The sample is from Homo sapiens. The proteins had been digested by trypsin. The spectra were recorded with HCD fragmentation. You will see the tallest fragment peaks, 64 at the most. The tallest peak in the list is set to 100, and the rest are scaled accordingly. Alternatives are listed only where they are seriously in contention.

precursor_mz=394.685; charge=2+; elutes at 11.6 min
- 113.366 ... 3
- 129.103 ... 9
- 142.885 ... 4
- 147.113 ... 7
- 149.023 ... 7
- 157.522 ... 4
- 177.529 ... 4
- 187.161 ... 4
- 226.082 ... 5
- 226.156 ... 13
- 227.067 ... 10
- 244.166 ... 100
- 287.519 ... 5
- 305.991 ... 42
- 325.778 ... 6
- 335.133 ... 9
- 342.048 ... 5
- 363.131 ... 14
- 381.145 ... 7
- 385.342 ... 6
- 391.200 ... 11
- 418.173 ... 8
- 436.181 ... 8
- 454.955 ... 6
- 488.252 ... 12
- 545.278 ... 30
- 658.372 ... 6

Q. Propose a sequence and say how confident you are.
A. QDGPM[+15.9949]PK 0.99

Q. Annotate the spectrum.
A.
y(1)-H2O	129.10
y(1)	147.11
b(2)-H2O	226.08
y(2)-H2O	226.16
b(2)-NH3	227.07
y(2)	244.17
b(4)-NH3	381.15
y(3)	391.20
y(4)	488.25
y(5)	545.28

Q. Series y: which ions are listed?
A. y1, y2, y3, y4 and y5.

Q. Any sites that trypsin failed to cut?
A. It has none.

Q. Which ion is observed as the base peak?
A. m/z 244.166 is y(2): the last 2 residues (PK), charge 1+.